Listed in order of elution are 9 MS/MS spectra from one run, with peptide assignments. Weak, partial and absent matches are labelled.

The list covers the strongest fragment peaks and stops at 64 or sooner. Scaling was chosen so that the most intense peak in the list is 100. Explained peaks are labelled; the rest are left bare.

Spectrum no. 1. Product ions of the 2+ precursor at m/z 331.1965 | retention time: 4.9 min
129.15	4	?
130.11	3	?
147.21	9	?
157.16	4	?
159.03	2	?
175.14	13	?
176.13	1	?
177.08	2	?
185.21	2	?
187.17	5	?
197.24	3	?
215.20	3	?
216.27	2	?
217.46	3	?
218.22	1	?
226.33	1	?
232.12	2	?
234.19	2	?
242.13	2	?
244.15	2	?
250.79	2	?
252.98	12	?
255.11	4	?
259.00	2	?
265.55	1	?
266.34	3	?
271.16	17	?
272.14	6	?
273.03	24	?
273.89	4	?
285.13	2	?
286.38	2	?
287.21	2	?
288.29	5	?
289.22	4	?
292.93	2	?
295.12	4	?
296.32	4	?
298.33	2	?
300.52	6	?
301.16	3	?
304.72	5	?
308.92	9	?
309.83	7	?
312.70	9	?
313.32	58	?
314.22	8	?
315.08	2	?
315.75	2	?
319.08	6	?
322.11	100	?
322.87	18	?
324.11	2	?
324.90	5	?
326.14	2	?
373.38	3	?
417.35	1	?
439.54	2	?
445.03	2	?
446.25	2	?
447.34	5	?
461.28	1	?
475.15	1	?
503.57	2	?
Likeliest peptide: unknown

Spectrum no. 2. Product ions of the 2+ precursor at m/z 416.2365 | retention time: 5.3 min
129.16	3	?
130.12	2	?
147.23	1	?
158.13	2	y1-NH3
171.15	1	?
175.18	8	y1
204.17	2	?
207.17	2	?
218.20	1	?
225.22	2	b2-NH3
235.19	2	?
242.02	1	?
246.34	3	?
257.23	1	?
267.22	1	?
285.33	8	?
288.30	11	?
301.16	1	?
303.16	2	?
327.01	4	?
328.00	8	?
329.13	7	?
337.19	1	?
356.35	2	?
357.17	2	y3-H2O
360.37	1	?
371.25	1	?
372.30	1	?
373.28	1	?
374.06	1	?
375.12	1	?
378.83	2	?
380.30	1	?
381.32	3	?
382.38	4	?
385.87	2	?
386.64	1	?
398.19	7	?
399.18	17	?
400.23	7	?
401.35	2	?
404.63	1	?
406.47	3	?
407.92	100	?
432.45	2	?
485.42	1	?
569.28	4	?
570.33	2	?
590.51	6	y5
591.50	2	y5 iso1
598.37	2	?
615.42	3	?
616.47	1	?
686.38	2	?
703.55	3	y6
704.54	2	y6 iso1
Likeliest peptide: KISQAER - low

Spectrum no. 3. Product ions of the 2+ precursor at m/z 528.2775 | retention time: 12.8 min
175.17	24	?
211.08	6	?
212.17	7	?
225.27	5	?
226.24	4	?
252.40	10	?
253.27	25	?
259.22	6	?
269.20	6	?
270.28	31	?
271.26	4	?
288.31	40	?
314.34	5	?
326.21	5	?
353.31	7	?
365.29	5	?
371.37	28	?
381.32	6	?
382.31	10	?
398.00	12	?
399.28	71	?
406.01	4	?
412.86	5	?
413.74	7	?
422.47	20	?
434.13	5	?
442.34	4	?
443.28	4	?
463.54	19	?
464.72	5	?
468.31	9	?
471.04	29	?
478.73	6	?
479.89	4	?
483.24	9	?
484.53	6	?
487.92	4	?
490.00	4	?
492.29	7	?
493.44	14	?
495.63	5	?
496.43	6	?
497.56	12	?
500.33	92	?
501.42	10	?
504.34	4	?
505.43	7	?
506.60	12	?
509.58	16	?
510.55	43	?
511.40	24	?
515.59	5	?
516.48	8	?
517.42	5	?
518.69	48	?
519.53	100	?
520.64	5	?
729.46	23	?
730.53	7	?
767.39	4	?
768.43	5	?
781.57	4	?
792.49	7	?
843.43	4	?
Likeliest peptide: unidentified

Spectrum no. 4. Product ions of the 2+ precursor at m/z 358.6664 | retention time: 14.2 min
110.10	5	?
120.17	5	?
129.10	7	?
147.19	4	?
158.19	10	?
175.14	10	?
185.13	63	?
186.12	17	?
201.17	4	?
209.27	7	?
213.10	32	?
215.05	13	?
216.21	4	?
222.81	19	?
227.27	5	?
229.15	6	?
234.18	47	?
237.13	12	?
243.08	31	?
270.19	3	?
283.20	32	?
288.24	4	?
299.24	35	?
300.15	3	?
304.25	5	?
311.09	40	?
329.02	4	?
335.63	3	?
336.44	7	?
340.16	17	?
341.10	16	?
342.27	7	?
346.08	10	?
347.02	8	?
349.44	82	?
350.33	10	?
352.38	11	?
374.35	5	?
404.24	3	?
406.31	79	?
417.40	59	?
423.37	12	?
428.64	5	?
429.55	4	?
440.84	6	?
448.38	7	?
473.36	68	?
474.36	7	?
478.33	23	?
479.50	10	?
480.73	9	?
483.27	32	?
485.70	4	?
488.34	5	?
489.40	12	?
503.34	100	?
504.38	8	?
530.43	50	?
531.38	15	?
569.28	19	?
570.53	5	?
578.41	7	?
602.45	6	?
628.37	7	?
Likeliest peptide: unknown

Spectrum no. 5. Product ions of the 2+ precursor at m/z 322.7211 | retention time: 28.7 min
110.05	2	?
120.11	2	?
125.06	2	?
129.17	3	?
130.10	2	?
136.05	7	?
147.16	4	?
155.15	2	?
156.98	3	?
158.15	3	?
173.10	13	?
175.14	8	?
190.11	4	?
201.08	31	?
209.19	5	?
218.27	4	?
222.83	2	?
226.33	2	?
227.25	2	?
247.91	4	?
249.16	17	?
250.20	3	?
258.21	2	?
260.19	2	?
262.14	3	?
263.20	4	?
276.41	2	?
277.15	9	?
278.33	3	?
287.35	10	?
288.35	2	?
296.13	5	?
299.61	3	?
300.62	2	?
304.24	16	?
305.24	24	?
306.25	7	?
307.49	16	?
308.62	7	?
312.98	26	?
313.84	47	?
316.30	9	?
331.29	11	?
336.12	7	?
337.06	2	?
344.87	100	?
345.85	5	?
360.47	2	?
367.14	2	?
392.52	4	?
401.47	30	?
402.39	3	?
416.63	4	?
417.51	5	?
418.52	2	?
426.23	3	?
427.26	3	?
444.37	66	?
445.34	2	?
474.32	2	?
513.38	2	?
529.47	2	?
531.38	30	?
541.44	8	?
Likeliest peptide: none found

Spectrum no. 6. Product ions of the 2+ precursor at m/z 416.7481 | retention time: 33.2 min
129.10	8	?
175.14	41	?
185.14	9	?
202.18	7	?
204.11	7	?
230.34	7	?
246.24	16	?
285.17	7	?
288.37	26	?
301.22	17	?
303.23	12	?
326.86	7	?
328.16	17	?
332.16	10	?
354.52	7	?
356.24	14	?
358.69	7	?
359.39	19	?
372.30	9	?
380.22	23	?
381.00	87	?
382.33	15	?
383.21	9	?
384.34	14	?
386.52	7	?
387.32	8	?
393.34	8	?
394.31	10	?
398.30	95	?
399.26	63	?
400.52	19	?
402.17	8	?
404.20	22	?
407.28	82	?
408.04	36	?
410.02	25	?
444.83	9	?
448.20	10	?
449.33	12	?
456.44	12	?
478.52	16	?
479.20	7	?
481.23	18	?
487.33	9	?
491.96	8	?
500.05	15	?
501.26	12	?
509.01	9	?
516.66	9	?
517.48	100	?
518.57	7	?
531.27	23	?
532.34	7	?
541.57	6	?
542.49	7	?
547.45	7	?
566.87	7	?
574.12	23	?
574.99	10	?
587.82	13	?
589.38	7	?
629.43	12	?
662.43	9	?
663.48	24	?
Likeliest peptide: no confident match

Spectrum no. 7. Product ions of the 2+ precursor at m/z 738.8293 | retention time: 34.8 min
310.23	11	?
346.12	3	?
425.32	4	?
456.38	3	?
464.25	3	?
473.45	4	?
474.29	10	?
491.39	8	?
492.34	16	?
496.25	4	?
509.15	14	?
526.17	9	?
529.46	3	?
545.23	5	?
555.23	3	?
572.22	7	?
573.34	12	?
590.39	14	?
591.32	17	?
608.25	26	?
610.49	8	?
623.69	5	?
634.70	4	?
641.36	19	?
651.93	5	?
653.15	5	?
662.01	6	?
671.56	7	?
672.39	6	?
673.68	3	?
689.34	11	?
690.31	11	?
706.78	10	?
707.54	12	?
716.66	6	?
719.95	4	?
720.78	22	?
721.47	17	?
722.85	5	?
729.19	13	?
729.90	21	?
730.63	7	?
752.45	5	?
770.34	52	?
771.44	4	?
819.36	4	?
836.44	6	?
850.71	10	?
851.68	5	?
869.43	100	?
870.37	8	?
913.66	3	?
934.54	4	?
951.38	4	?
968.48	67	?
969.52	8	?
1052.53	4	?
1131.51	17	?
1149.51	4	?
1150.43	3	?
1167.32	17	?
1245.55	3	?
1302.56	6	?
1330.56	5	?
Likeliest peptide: unknown

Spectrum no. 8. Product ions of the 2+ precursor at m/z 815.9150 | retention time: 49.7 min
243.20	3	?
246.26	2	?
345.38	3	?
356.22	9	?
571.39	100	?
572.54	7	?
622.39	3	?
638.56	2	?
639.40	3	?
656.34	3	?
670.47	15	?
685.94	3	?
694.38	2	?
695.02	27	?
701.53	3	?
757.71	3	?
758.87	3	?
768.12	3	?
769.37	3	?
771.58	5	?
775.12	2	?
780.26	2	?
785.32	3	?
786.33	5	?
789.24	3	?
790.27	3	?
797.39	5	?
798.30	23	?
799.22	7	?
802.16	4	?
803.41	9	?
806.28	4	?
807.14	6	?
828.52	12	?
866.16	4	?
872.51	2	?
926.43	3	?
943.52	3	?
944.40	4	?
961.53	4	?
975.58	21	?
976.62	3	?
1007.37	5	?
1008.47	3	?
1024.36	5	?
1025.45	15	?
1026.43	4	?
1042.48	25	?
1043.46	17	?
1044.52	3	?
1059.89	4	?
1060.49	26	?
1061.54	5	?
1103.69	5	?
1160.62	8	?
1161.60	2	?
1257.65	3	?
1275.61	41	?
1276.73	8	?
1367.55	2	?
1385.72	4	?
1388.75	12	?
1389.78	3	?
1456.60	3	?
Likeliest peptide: no reliable match

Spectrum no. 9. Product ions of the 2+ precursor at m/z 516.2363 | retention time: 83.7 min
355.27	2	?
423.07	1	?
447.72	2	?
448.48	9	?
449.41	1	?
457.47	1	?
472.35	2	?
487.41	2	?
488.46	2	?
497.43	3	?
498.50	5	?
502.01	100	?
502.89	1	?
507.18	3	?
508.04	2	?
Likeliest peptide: no reliable match

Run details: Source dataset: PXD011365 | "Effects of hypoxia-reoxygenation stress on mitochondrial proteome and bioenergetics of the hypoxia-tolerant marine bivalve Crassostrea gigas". The sample comes from Magallana gigas. Recorded for this sample: material: gill mitochondria. Digestion enzyme: trypsin. Tandem mass spectra were obtained by CID. Fragments were measured at unit resolution, so match them within 0.5 m/z.